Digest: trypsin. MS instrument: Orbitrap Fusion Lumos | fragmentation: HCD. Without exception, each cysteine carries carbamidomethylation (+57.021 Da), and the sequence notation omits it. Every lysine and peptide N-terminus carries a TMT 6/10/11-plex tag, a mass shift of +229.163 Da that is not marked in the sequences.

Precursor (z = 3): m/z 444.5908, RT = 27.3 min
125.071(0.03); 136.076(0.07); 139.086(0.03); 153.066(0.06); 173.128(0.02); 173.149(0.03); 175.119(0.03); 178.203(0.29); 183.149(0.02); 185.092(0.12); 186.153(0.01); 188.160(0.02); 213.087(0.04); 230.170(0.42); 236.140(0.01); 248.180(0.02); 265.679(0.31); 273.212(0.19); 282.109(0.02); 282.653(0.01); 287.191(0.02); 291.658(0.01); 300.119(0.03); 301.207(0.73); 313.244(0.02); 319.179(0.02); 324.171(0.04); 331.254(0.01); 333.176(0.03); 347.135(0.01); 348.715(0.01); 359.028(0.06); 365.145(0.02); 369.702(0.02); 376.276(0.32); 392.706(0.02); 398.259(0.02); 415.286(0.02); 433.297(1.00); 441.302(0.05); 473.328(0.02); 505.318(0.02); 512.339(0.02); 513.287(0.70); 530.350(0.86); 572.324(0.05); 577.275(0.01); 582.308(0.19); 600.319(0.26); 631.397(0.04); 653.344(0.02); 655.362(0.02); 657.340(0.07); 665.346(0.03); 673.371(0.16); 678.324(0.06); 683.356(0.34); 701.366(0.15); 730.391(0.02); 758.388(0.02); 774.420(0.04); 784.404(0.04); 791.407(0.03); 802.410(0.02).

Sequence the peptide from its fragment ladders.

The precursor's neutral mass is 1330.751 Da, given m/z 444.5908 and charge 3+.

Beginning at water plus a proton (19.018), read the y ions from the C-terminus:
y1 376.276: +357.258 = K(+229.16)
y2 433.297: +57.021 = G
y3 530.350: +97.053 = P
y4 631.397: +101.047 = T
From the final y ion to the full peptide (MH+): 700.36 = an unresolved gap

b ladder as read from the N-terminus, with a proton (1.007) as the base:
b1 301.207: +300.200 = A with the terminal +229.16
b2 398.259: +97.052 = P
b3 513.287: +115.028 = D
b4 600.319: +87.032 = S
b5 701.366: +101.047 = T
b6 802.410: +101.044 = T
Mass difference, last b ion to MH+ minus H2O: 511.34 = an unresolved gap

For the matched peptide, APDSTTPGK, the calculated mass is 1330.750 Da.

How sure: near certain, 99%
Peak identities: 376.276: y1; 433.297: y2; 530.350: y3; 265.679: y3 2+; 631.397: y4; 301.207: b1; 398.259: b2; 513.287: b3; 600.319: b4; 701.366: b5; 802.410: b6; 415.286: y2-H2O; 512.339: y3-H2O; 582.308: b4-H2O; 683.356: b5-H2O; 784.404: b6-H2O; 273.212: a1; 572.324: a4; 673.371: a5; 774.420: a6; 185.092: PD-CO internal; 213.087: PD internal; 282.109: PDS-H2O internal; 300.119: PDS internal; 230.170: cleaved tag